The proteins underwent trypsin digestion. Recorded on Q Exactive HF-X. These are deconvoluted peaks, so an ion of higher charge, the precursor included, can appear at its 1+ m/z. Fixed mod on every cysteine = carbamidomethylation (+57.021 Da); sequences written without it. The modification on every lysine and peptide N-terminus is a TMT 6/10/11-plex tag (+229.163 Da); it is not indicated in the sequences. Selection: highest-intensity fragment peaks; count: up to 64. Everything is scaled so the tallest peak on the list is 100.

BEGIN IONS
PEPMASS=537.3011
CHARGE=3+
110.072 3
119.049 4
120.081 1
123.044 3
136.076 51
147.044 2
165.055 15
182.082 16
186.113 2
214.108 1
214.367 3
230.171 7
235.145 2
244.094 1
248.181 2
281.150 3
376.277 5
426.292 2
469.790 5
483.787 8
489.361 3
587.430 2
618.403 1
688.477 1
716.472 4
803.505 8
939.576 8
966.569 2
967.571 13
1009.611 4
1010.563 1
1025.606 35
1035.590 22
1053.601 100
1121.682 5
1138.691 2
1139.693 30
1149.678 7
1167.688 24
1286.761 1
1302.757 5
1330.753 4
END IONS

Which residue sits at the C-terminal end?
It is tyrosine (Y).

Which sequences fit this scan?
KESYSIYVY 99%

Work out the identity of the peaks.
y1 182.082
y2 281.150
b1 587.430
b2 716.472
b3 803.505
b4 966.569
b4(2+) 483.787
b5 1053.601
b5-H2O 1035.590
a2 688.477
a5 1025.606
immonium Y 136.076
whole tag 230.171

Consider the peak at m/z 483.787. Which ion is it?
The peak at m/z 483.787 is the ion b4(2+), which here means the first 4 residues (KESY), charge 2+.